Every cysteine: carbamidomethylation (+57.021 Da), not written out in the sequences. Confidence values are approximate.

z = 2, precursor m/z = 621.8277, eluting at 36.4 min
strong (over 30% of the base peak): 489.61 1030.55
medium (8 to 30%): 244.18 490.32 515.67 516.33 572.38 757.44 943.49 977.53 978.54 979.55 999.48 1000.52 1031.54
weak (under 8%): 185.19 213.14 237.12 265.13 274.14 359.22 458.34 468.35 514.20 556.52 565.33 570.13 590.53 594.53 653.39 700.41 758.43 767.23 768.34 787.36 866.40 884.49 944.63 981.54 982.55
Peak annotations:
mz,ion
1030.55,y10+
757.44,y8+
999.48,b10+
515.67,y10++
244.18,y2+
1031.54,y10+ 13C
1000.52,b10+ 13C
572.38,y6+
943.49,y9+
758.43,y8+ 13C
884.49,b9+
213.14,b2+
359.22,y3+
981.54,b10-H2O+
944.63,y9+ 13C
653.39,b6-H2O+
468.35,b4-H2O+
565.33,y11++
866.40,b9-H2O+
185.19,a2+
What it could be:
1) LVSWGQGGVDPK: very strong
PTMs: none; Formula: C56H87N15O17; Theoretical neutral mass: 1241.6404 Da; Share of listed intensity explained: 48%; Backbone bonds with an ion: 7 of 11; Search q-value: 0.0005; Neutral mass: 1241.641 Da; Residues the ladder does not order: G5-Q6, G7-V9, P11-K12

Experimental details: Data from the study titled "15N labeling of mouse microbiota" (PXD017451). Proteolysis was carried out with trypsin. Spectra were acquired by CID fragmentation; the instrument was LTQ Orbitrap Elite. Fragment tolerance: 0.5 m/z.